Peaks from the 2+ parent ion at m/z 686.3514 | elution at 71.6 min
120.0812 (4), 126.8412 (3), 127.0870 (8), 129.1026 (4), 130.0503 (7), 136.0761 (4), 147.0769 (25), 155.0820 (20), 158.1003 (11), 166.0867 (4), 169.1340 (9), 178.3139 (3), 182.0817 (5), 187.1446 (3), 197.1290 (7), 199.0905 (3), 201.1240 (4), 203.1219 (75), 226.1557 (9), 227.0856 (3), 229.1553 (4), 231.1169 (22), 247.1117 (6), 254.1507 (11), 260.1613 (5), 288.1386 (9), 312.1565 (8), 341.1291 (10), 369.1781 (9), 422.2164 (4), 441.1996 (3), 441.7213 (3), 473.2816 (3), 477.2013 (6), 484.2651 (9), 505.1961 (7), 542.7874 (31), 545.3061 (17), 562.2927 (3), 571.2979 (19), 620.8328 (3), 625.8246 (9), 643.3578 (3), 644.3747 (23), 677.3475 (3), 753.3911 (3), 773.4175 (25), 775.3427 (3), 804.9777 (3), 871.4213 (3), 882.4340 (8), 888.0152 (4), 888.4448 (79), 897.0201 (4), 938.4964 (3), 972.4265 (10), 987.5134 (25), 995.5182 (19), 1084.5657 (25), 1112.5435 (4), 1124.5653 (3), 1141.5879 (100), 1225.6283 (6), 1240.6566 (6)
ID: MVGPVDEVRELQ - 99%
Mass error: +1.3 ppm; Backbone bonds with an ion: 10 of 11; Protein match: Cathepsin D (CTSD, P07339); Precursor neutral mass: 1370.688 Da; Order taken from the database: R9-E10
Fragment matches:
- 127.0870: internal GP-CO
- 130.0503: y1-NH3
- 147.0769: y1
- 155.0820: internal GP
- 169.1340: internal PV-CO
- 197.1290: internal PV
- 203.1219: a2
- 231.1169: b2
- 254.1507: internal VGP
- 260.1613: y2
- 288.1386: b3
- 312.1565: internal PVD
- 369.1781: internal GPVD
- 441.1996: internal PVDE
- 484.2651: b5
- 542.7874: y9++
- 545.3061: y4
- 562.2927: y10-H2O++
- 571.2979: y10++
- 620.8328: y11++
- 644.3747: y5
- 677.3475: prec-H2O++
- 773.4175: y6
- 871.4213: y7-NH3
- 888.4448: y7
- 987.5134: y8
- 1084.5657: y9
- 1112.5435: b10
- 1124.5653: y10-NH3
- 1141.5879: y10
- 1225.6283: b11
- 1240.6566: y11

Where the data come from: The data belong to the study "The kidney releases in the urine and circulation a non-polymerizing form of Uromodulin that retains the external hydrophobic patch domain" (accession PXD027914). Species sampled: Homo sapiens. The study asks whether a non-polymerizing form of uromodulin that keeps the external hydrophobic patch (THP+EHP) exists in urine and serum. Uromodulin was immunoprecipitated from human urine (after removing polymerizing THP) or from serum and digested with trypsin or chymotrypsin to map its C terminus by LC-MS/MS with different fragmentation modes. Conditions of this sample: method: Orbitrap Fusion Lumos, chymotrypsin digest, EThcD. The enzyme used for digestion was chymotrypsin. Fragmentation technique: HCD.